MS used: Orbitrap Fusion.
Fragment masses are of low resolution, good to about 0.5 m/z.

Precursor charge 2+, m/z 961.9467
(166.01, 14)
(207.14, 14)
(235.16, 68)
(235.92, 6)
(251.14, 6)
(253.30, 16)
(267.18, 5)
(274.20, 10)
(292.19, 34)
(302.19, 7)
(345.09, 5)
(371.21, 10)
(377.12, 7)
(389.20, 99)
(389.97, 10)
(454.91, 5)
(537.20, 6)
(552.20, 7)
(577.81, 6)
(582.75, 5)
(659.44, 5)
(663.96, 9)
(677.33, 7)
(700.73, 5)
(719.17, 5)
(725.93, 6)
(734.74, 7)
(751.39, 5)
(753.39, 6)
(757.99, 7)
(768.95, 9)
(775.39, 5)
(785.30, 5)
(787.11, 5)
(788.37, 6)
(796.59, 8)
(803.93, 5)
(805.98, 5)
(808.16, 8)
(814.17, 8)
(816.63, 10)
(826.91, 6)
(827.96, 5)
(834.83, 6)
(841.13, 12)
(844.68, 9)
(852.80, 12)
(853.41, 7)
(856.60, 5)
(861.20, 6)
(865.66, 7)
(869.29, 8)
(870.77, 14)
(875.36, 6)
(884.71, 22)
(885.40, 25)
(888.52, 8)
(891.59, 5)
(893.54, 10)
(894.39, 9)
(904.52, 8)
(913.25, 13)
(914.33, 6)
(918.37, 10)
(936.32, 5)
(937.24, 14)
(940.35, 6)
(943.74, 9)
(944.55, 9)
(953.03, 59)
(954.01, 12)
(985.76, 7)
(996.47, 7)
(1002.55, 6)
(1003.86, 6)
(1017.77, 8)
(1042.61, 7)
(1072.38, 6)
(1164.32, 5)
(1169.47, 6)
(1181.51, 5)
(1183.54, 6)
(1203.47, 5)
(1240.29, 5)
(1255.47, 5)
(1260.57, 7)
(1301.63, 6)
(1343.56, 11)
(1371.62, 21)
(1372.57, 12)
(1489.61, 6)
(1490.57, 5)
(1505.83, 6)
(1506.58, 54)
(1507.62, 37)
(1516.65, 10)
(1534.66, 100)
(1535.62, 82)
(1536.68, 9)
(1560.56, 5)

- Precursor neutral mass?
  A neutral mass of 1921.879 Da follows from (m/z − 1.00728) × 2.

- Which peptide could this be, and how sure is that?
  FAGSGNEENR(+10)NNAYPHK(+8) [very strong]

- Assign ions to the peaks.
  274.20: y2-H2O+
292.19: y2+
345.09: b4-H2O+
371.21: y3-H2O+
389.20: y3+
552.20: y4+
775.39: b8-NH3+
816.63: b15++
852.80: y15++
888.52: y16++ or b9-H2O+
953.03: prec-H2O++
1017.77: y8+
1072.38: b10+
1169.47: b11-NH3+
1260.57: y10+
1343.56: a13+
1371.62: b13+
1372.57: b13+ 13C
1516.65: b14-H2O+
1534.66: b14+
1535.62: b14+ 13C

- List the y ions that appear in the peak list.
  y2, y3, y4, y8, y10 and y15.

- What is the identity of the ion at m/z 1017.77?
  Peak at m/z 1017.77, assigned y8+: the last 8 residues (RNNAYPHK), charge 1+.